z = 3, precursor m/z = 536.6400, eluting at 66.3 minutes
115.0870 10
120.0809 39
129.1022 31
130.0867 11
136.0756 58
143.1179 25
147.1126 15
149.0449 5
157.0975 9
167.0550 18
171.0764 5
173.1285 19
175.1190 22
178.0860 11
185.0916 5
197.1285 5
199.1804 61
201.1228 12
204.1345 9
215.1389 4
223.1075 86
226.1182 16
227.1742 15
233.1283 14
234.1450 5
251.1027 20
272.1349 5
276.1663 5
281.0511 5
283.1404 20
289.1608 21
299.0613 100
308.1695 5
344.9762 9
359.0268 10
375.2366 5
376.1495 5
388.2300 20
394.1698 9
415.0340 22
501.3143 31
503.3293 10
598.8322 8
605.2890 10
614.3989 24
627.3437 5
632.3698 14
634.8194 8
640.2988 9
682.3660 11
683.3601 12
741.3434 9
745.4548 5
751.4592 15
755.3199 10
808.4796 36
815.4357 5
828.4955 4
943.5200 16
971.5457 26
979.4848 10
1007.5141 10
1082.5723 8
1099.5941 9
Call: LIQGPQYGHLLVGGR (99%)
Mods: none; Chemical formula: C73H118N22O19; Calculated monoisotopic mass: 1606.8944 Da; Error: +2.4 ppm; Intensity explained: 36%; Bonds covered: 12 of 14; Protein: Chondroitin sulfate proteoglycan 4 (CSPG4, Q6UVK1); Position in protein: 1981-1995; Organism: Homo sapiens; Observed mass: 1606.898 Da; Residues whose order the peaks leave open: none
Fragment matches: 175.1190 -> y1 | 289.1608 -> y3 | 388.2300 -> y4 | 501.3143 -> y5 | 614.3989 -> y6 | 751.4592 -> y7 | 808.4796 -> y8 | 971.5457 -> y9 | 1099.5941 -> y10 | 598.8322 -> y11++ | 627.3437 -> y12++ | 227.1742 -> b2 | 272.1349 -> y3-NH3 | 1082.5723 -> y10-NH3 | 199.1804 -> a2 | 283.1404 -> int. QGP | 308.1695 -> int. GHL | 136.0756 -> imm. Y

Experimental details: The sample under study is from Homo sapiens. Experimental condition: material: lymph node metastasis tissue; clinical group: metastatic melanoma; extract: tryptic peptides, SCX fractionated; method: nano-LC C18, Q Exactive top10 DDA; fraction: SCX fraction 100 mM KCl. Digested with trypsin. The data were collected using HCD fragmentation.